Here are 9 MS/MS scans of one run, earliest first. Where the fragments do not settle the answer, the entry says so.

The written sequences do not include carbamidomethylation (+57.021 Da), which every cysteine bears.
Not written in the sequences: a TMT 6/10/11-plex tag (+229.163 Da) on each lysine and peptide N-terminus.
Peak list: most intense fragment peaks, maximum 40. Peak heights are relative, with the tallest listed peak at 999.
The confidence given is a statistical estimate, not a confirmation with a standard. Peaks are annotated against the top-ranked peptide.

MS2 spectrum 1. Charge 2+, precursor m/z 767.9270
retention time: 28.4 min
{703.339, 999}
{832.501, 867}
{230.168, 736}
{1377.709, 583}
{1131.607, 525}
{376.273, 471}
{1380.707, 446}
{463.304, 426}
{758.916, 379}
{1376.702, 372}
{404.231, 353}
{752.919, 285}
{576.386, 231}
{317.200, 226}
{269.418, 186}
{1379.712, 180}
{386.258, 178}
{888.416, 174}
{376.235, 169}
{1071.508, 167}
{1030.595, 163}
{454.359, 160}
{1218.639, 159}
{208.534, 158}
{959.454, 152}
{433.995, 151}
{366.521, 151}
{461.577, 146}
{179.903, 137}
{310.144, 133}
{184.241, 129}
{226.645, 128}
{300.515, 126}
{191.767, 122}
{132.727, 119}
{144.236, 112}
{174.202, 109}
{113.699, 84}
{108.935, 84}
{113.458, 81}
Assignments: {"230.168": "intact tag", "317.200": "b1+", "376.235": "a2+", "376.273": "y1+", "404.231": "b2+", "463.304": "y2+", "758.916": "parent-H2O++", "1131.607": "y9+", "1218.639": "y10+"}
Candidates, best first:
1) SSPGQISGESK (highly likely)
Precursor error: -0.6 ppm | Share of listed intensity explained: 33% | Source protein: Sodium voltage-gated channel alpha subunit 7 (SCN7A, A0ABI7ZR94) | Position in protein: 925-935

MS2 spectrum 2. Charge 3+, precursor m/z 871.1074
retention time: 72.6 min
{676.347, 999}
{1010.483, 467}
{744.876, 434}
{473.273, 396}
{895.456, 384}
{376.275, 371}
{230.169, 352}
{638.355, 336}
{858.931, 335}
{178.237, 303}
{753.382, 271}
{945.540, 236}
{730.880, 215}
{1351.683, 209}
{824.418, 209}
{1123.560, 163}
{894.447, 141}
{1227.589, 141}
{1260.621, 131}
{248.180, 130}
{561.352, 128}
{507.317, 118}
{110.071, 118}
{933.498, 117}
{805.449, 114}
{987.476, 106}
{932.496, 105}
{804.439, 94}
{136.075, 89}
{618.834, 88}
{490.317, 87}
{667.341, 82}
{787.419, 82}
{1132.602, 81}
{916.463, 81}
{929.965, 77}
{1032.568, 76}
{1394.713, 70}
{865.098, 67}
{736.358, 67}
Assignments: {"110.071": "imm. H", "136.075": "imm. Y", "230.169": "intact tag", "376.275": "y1+", "473.273": "b4++", "507.317": "y2+", "618.834": "b6++", "638.355": "y3+", "667.341": "b7-H2O++", "676.347": "b7++", "736.358": "y4-NH3+", "744.876": "b8++", "753.382": "y4+", "824.418": "y5+", "858.931": "b10++", "865.098": "parent-H2O+++", "894.447": "b11++", "895.456": "y6+", "929.965": "b12++", "945.540": "b4+", "987.476": "b13++", "1010.483": "y7+", "1123.560": "y8+", "1260.621": "y9+", "1351.683": "b7+"}
Candidates, best first:
1) NKEDQYDHLDAADMMK (almost certain)
Precursor error: -0.9 ppm | Share of listed intensity explained: 77% | Source protein: Heat shock 70 kDa protein 4 (HSPA4, A0ABI7ZTF3) | Position in protein: 736-751

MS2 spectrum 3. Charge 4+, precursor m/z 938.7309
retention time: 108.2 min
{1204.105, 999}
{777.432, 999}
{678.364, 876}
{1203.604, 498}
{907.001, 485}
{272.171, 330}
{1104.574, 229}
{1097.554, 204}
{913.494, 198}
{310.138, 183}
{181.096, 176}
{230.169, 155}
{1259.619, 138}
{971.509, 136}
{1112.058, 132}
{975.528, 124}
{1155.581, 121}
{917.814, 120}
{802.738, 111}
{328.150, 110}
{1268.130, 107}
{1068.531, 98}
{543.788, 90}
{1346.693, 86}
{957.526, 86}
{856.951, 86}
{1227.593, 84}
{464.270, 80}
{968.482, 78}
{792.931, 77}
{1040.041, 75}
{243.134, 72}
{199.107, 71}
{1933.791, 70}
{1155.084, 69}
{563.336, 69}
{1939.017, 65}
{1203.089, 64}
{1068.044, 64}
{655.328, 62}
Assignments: {"181.096": "int. PT-H2O", "199.107": "int. PT", "230.169": "intact tag", "243.134": "int. EL", "272.171": "y2+", "310.138": "int. PTE-H2O", "328.150": "int. PTE", "464.270": "b2+", "563.336": "b3+", "678.364": "b4+", "777.432": "b5+", "802.738": "y20+++", "856.951": "y13++", "913.494": "y14++", "957.526": "b7-H2O+", "975.528": "b7+", "1068.044": "y17++", "1097.554": "y10+", "1104.574": "b8+", "1155.084": "y19++", "1155.581": "y19++ isotope", "1203.604": "y20++", "1204.105": "y20++ isotope", "1259.619": "y21-NH3++", "1268.130": "y21++", "1346.693": "b10+"}
Candidates, best first:
1) YAVDVPTELEPSSGHDLEKEPATQEVAEPR (highly likely)
Precursor error: -1.3 ppm | Share of listed intensity explained: 79% | Source protein: LRR binding FLII interacting protein 1 (LRRFIP1, A0ABI7WZS2) | Position in protein: 735-764

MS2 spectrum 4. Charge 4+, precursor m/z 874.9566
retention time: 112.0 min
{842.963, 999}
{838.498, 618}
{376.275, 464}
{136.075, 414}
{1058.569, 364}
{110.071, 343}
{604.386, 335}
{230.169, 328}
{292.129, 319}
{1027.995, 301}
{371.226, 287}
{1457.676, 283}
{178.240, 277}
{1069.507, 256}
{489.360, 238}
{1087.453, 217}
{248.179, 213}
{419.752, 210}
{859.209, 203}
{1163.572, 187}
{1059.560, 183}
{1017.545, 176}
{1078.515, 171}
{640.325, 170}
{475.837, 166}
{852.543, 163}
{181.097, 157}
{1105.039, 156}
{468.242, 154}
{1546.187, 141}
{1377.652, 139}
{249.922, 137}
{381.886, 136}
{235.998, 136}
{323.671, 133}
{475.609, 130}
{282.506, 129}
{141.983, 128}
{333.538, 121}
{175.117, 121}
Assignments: {"110.071": "imm. H", "136.075": "imm. Y", "230.169": "intact tag", "371.226": "y4++", "376.275": "y1+", "419.752": "y5++", "468.242": "int. PAVAE", "489.360": "y2+", "604.386": "y3+", "838.498": "y5+", "1027.995": "b18++", "1069.507": "b19-H2O++", "1078.515": "b19++", "1105.039": "b20-H2O++", "1163.572": "b21++"}
Candidates, best first:
1) LGTAEIEDSM[Oxidation]ASHPAVAETAVIGYPHDIK (highly likely)
Precursor error: +0.3 ppm | Share of listed intensity explained: 46% | Source protein: Acetyl-coenzyme A synthetase (ACSS1, A0ABI7VY41) | Position in protein: 623-651

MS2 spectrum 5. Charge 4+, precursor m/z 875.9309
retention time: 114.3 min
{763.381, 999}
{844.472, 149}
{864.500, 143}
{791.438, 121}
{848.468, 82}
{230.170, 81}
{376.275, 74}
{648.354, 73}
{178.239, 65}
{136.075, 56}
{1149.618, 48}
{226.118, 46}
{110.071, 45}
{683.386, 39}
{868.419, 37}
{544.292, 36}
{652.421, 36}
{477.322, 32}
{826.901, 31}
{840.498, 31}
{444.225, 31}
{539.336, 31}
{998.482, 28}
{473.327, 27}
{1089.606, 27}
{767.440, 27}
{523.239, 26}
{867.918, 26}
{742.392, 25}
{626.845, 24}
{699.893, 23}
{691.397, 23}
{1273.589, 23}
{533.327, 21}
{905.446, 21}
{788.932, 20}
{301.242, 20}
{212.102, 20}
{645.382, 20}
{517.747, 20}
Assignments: {"110.071": "imm. H", "136.075": "imm. Y", "230.170": "intact tag", "376.275": "y1+", "523.239": "b7++", "539.336": "y2+", "652.421": "y3+", "767.440": "y4+", "864.500": "y5+", "867.918": "b14-H2O++", "868.419": "b14-H2O++ isotope", "1089.606": "y7+", "1273.589": "b9+"}
Candidates, best first:
1) GFHTEEDIDGLHATIECEQPQPDLYK (highly likely)
Precursor error: -0.8 ppm | Share of listed intensity explained: 23% | Source protein: Phospholipid-transporting ATPase (ATP11A, A0ABI7YX21) | Position in protein: 200-225

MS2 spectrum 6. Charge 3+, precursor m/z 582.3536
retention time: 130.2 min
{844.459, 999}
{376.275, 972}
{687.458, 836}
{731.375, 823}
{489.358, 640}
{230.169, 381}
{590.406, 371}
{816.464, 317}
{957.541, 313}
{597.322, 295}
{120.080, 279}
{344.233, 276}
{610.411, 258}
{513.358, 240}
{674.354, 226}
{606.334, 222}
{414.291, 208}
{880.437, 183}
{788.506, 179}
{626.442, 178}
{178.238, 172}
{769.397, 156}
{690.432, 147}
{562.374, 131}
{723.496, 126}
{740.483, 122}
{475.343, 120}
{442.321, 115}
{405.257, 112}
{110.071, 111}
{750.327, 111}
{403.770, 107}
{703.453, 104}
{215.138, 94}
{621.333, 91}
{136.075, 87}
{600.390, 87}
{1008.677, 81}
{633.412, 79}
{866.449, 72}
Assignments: {"230.169": "intact tag", "376.275": "y1+", "442.321": "b2+", "489.358": "y2+", "513.358": "b3+", "626.442": "b4+", "703.453": "y4+", "740.483": "b5+"}
Candidates, best first:
1) IVAINCAADVLK (almost certain)
Precursor error: +3.8 ppm | Share of listed intensity explained: 26% | Source protein: Ecm29 proteasome adaptor and scaffold (ECPAS, A0ABI7WG39) | Position in protein: 1633-1644
Looks chimeric with: FYGPEGPYGVFAGR, 3+, precursor 582.63. Ions: b3+ 597.322, y6+ 606.334, y7+ 769.397, y8+ 866.449, b6+ 880.437

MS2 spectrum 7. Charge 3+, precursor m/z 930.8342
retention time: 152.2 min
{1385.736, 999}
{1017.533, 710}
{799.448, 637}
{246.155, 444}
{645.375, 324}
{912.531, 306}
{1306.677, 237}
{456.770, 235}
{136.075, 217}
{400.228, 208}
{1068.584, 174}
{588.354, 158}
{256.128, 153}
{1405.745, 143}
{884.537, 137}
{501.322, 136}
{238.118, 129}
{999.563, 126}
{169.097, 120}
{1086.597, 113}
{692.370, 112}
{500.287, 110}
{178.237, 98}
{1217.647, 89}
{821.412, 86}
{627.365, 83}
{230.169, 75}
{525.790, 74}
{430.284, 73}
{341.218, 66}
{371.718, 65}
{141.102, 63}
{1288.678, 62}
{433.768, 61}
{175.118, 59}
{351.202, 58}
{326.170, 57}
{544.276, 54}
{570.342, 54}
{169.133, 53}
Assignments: {"136.075": "imm. Y", "141.102": "int. PA-CO", "169.097": "int. PA", "175.118": "y1+", "230.169": "intact tag", "238.118": "int. PAS-H2O", "246.155": "y2+", "256.128": "int. PAS", "326.170": "int. PVE", "430.284": "b2+", "501.322": "b3+", "544.276": "int. PVEFA", "570.342": "b4-H2O+", "588.354": "b4+", "627.365": "b5-H2O+", "645.375": "b5+", "692.370": "y6+", "799.448": "b7+", "821.412": "y7+", "884.537": "a8+", "912.531": "b8+", "999.563": "b9+", "1017.533": "y9+", "1068.584": "b10-H2O+", "1086.597": "b10+", "1217.647": "y11+", "1288.678": "y12+", "1306.677": "b12+", "1385.736": "y13+", "1405.745": "b13+"}
Candidates, best first:
1) VTASGPGLSSYGVPASLPVEFAIDAR (almost certain)
Precursor error: +0.2 ppm | Share of listed intensity explained: 86% | Source protein: Calponin-homology (CH) domain-containing protein (FLNB, A0ABI7YC43) | Position in protein: 1551-1576

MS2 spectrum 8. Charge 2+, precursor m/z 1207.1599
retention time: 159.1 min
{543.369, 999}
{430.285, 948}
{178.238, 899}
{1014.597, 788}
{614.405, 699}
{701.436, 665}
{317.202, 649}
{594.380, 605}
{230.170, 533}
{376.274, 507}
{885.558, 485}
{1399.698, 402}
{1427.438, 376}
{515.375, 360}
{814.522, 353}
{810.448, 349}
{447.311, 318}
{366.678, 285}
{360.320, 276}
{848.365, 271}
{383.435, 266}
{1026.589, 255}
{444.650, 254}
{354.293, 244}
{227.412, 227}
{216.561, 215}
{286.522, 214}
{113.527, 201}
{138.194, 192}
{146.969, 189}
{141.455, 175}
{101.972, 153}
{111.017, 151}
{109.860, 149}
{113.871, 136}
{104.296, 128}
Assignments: {"230.170": "intact tag", "317.202": "b1+", "376.274": "y1+", "430.285": "b2+", "447.311": "y2+", "515.375": "a3+", "543.369": "b3+", "594.380": "y3+", "614.405": "b4+", "701.436": "b5+", "810.448": "y5+", "814.522": "b6+", "885.558": "b7+", "1014.597": "b8+", "1399.698": "y10+"}
Candidates, best first:
1) SLLASLAEPDFVMTDFAK (almost certain)
Precursor error: +1.5 ppm | Share of listed intensity explained: 62% | Source protein: Ubiquitin-like modifier-activating enzyme 1 (UBA1, A0ABI7WAR7) | Position in protein: 319-336

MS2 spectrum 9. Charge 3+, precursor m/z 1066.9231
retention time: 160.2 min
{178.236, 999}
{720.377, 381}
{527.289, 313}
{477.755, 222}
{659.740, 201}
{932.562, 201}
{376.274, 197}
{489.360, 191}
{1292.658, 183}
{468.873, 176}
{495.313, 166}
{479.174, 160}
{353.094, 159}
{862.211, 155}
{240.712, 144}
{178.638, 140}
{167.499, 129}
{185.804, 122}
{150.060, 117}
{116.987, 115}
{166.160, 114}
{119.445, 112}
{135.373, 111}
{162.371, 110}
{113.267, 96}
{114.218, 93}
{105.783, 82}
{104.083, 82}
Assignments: {"376.274": "y1+", "477.755": "b7++", "489.360": "y2+", "527.289": "b8++", "720.377": "b12++", "932.562": "y7+"}
Candidates, best first:
1) HTIMAGNVVTGEMVEELILSGADIIK (about even)

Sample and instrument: Sample origin: Felis catus. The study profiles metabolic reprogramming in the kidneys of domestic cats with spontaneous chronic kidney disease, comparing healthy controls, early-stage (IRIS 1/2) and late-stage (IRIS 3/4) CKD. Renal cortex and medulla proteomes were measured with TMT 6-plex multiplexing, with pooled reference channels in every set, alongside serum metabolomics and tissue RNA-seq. Sample details: material: kidney cortex. The digesting enzyme was trypsin. Acquisition instrument: Orbitrap Fusion Lumos.